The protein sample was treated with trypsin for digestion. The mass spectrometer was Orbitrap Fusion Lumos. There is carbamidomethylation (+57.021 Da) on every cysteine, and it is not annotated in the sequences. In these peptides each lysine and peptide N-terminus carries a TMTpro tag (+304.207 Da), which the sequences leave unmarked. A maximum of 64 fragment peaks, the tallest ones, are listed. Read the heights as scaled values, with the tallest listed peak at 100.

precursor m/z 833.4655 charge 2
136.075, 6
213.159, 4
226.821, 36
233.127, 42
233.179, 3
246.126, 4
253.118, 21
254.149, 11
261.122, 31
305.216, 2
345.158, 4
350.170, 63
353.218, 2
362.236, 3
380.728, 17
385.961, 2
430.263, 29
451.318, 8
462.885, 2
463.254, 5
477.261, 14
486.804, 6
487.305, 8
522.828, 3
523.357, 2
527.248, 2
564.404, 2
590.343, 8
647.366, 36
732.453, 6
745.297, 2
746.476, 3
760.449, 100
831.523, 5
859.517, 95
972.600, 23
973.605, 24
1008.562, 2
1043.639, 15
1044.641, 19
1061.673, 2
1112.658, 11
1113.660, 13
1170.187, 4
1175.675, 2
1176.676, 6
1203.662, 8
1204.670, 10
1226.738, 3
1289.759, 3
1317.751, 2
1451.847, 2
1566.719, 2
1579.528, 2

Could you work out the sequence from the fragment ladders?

The neutral mass of the precursor (m/z 833.4655, 2+) is 1664.916 Da.

y series | from C-terminus | start H2O + H+ (19.018):
y2 253.118: +234.100 = maybe A + Y, or F + S, or H + P; order not shown
y3 350.170: +97.052 = P
y4 463.254: +113.084 = L/I
MH+ exceeds the last y ion by 1202.67, corresponding to an unresolved gap

With a proton (1.007) as the starting point, the b ladder from the N-terminus reads:
b1 362.236: +361.229 = G with the terminal +304.21
b2 477.261: +115.025 = D
b3 590.343: +113.082 = L/I
b4 647.366: +57.023 = G
b5 760.449: +113.083 = L/I
b6 859.517: +99.068 = V
b7 972.600: +113.083 = L/I
b8 1043.639: +71.039 = A
b9 1203.662: +160.023 = C(+57.02)

From these steps alone: GDLGLVLACLP[234.100]. L = Leu or Ile.

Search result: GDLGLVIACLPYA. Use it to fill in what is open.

- YA: calculated 234.100, observed 234.100
The whole peptide comes to 1664.913 Da, against 1664.916 measured.

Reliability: 99%
Fragment assignments:
mz,ion
760.449,b5
859.517,b6
350.170,y3
233.127,internal-PY-CO
647.366,b4
261.122,internal-PY
973.605,b7 M+1
972.600,b7
253.118,y2
1044.641,b8 M+1
1043.639,b8
477.261,b2
1204.670,b9 M+1
590.343,b3
1203.662,b9
732.453,a5
136.075,imm(Y)
831.523,a6
463.254,y4
345.158,internal-IAC
213.159,internal-LV
362.236,b1
1175.675,a9
305.216,whole tag